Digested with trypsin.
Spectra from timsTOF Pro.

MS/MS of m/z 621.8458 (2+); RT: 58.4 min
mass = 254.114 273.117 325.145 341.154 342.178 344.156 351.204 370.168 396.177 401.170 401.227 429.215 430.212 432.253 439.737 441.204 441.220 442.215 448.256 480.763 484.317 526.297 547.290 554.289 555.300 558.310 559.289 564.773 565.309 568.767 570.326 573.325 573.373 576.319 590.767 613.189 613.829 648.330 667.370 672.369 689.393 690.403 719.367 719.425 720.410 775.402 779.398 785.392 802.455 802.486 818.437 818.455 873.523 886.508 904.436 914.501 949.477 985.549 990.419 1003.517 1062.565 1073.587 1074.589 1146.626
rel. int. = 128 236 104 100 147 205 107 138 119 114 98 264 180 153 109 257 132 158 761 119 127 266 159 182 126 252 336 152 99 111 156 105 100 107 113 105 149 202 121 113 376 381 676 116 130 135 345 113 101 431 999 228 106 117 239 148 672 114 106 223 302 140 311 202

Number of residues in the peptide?
Residues: 12.

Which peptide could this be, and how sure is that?
  PASNAILQPGFK - secure

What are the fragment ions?
273.117 (int. ASN); 342.178 (a4); 344.156 (int. ASNA); 351.204 (y3); 370.168 (b4); 441.204 (b5); 448.256 (y4); 526.297 (a6); 554.289 (b6); 559.289 (y5-17); 573.325 (y11^2+); 576.319 (y5); 667.370 (b7); 672.369 (y6-17); 689.393 (y6); 802.486 (y7); 873.523 (y8); 1074.589 (y10)